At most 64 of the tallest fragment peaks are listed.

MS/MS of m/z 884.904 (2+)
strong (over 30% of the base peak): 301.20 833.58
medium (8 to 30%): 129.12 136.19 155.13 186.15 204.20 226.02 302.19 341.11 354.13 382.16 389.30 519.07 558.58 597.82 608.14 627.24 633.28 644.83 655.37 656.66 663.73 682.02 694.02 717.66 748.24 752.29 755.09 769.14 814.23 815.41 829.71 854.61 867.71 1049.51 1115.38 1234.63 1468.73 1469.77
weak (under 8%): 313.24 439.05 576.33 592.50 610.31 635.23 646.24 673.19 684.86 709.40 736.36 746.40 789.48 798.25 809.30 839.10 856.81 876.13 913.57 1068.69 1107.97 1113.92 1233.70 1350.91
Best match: TDGKPGVPAQGDETDPGAG - strong, 90%
Chemical formula: C72H113N21O31
Monoisotopic mass: 1767.7911 Da
Bonds covered: 6 of 18
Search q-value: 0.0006
Protein match: Uncharacterized protein (KEC54_04865, A0AAX3WJR0)
Position in protein: 36-54
Organism: Methylorubrum extorquens
Fragment ions: y2-H2O = 129.12, y3-H2O = 186.15, y3 = 204.20, y4 = 301.20, a7 or b13^2+ = 627.24, y7 = 646.24, b7 = 655.37, y16^2+ = 748.24, b8 = 752.29, p-H2O^2+ = 876.13, b13-H2O = 1234.63, b15 = 1468.73, b15 isotope = 1469.77

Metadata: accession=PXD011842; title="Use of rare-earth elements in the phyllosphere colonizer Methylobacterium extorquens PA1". Material from Methylorubrum extorquens PA1 was analysed. Conditions of this sample: strain: PA1; material: bacterial cells. The proteins were cleaved with trypsin. MS2 spectra: HCD, acquired on Orbitrap Fusion. Fragments were measured at unit resolution, so match them within 0.5 m/z.